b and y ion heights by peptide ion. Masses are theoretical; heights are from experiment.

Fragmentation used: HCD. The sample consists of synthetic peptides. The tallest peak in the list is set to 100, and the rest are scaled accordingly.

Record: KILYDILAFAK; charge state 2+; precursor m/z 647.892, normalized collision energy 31
147.113 <28> = y1
218.150 <12> = y2
242.186 <14> = b2
355.270 <10> = b3
365.218 <20> = y3
436.255 <13> = y4
549.340 <9> = y5
633.361 <6> = b5
662.424 <12> = y6
746.445 <6> = b6
777.451 <22> = y7
940.514 <42> = y8
1053.598 <100> = y9
1077.634 <6> = b9
1166.682 <27> = y10

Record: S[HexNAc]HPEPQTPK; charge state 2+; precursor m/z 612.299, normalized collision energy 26
244.166 <6> = y2
398.714 <4> = y7^2
428.178 <6> = b2
467.243 <2> = y8^2
570.325 <7> = y5
796.420 <100> = y7

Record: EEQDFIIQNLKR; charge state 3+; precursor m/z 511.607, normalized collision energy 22
175.119 <2> = y1
259.092 <7> = b2
265.674 <4> = y4^2
329.703 <22> = y5^2
386.245 <100> = y6^2
387.151 <1> = b3
442.787 <93> = y7^2
516.322 <56> = y8^2
530.341 <3> = y4
573.835 <87> = y9^2
637.864 <42> = y10^2
658.399 <4> = y5
702.386 <2> = y11^2
771.484 <3> = y6

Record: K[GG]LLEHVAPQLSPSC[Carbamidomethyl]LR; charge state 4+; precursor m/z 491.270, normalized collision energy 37
175.119 <15> = y1
288.203 <3> = y2
316.663 <16> = y5^2
356.229 <5> = b2
360.179 <1> = y6^2
368.211 <10> = b5^2
417.745 <9> = b6^2
444.254 <2> = b11^3
448.234 <9> = y3
453.264 <25> = b7^2
469.313 <3> = b3
501.790 <9> = b8^2
535.266 <27> = y4
565.819 <9> = b9^2
598.356 <3> = b4
622.362 <3> = b10^2
632.318 <100> = y5
719.350 <14> = y6
735.415 <12> = b5
832.435 <4> = y7
834.483 <8> = b6
905.520 <34> = b7
1130.632 <3> = b9

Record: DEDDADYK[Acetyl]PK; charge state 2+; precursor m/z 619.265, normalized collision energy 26
147.113 <5> = y1
244.166 <51> = y2
245.077 <68> = b2
360.104 <24> = b3
414.271 <22> = y3
475.131 <11> = b4
546.168 <6> = b5
577.334 <26> = y4
661.195 <4> = b6
692.361 <49> = y5
763.398 <36> = y6
878.425 <43> = y7
993.452 <100> = y8

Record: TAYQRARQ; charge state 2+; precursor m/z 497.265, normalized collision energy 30
147.076 <100> = y1
173.092 <50> = b2
303.178 <8> = y2
336.155 <11> = b3
374.215 <18> = y3
411.222 <27> = y6^2
424.230 <80> = b7^2
446.741 <14> = y7^2
620.315 <8> = b5

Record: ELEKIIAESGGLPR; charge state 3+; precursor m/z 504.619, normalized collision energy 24
175.119 <2> = y1
193.132 <2> = y3^2
243.134 <5> = b2
250.153 <7> = y5^2
272.172 <40> = y2
293.669 <30> = y6^2
358.190 <3> = y7^2
385.256 <10> = y3
393.709 <3> = y8^2
442.277 <49> = y4
450.251 <1> = y9^2
463.763 <2> = b8^2
499.299 <94> = y5
507.279 <1> = b9^2
570.840 <7> = y11^2
586.331 <100> = y6
613.356 <7> = b5
635.362 <19> = y12^2
691.904 <2> = y13^2
715.373 <23> = y7
726.440 <7> = b6
786.410 <18> = y8
797.477 <8> = b7
899.495 <3> = y9
926.519 <9> = b8
1012.579 <2> = y10
1013.551 <2> = b9

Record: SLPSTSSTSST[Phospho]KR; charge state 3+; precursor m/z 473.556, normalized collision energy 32
175.119 <100> = y1
201.123 <86> = b2
286.134 <21> = y4^2
303.214 <57> = y2
423.689 <17> = y7^2
467.206 <36> = y8^2
517.729 <41> = y9^2
561.245 <91> = y10^2
609.772 <76> = y11^2
658.292 <22> = y5
846.372 <26> = y7
933.404 <31> = y8
1034.451 <26> = y9
1121.483 <22> = y10

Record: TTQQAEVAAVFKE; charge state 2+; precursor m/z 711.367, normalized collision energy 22
148.060 <2> = y1
203.103 <27> = b2
276.155 <51> = y2
331.161 <15> = b3
423.224 <100> = y3
459.220 <27> = b4
522.292 <40> = y4
530.257 <27> = b5
593.329 <33> = y5
610.320 <94> = y11^2
637.841 <9> = b12^2
659.299 <17> = b6
660.843 <14> = y12^2
664.366 <48> = y6
758.368 <20> = b7
763.435 <29> = y7
829.405 <16> = b8
892.477 <49> = y8
900.442 <25> = b9
963.515 <65> = y9
999.511 <37> = b10
1091.573 <52> = y10
1146.579 <16> = b11
1219.632 <21> = y11

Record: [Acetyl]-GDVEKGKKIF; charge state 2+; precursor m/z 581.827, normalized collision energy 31
166.086 <10> = y1
215.066 <7> = b2
279.170 <19> = y2
286.140 <21> = b5^2
314.135 <24> = b3
360.742 <3> = y6^2
407.265 <7> = y3
425.263 <6> = y7^2
442.745 <34> = b8^2
443.177 <6> = b4
474.797 <12> = y8^2
499.287 <100> = b9^2
532.311 <3> = y9^2
535.360 <2> = y4
592.382 <10> = y5
628.294 <4> = b6
720.477 <13> = y6
756.389 <13> = b7
849.519 <10> = y7
884.484 <16> = b8
997.568 <3> = b9